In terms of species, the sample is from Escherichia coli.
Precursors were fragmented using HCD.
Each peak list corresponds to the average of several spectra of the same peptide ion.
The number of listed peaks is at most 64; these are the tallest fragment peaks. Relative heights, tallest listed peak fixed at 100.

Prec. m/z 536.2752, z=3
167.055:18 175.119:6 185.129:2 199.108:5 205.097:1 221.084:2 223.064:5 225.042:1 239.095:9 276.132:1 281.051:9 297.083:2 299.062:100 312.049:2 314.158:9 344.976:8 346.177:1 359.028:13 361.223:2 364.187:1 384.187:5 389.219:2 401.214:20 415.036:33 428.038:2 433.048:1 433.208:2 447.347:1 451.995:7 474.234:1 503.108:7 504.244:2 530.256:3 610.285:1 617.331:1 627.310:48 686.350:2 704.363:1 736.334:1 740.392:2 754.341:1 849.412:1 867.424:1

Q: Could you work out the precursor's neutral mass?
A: The expression (m/z − 1.00728) × 3 evaluates to 1605.804 Da.

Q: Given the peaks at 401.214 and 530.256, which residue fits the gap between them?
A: The step is 129.042; glutamate (E) has residue mass 129.043 and matches it.

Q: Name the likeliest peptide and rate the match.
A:
1. LAGFLDSYIPEPER, probability 0.99

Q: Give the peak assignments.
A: y1 at 175.119; b2 at 185.129; int(AGF) at 276.132; y5^2+ at 314.158; int(SYI-H2O) at 346.177; a4 at 361.223; int(SYI) at 364.187; y3-NH3 at 384.187; b4 at 389.219; y3 at 401.214; int(GFLD) at 433.208; y4 at 530.256; y5-NH3 at 610.285; b6 at 617.331; y5 at 627.310; b7-H2O at 686.350; b7 at 704.363; y6 at 740.392; b8-H2O at 849.412; b8 at 867.424

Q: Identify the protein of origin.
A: Elongation factor Tu 2 (tufB, P0CE48), residues 192 to 205; number of other genes with the same peptide: 1.

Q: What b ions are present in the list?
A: b2, b4, b6, b7 and b8.

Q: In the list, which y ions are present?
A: y1, y3, y4, y5 and y6.

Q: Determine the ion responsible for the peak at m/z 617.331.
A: Peak at m/z 617.331, assigned b6: the first 6 residues (LAGFLD), charge 1+.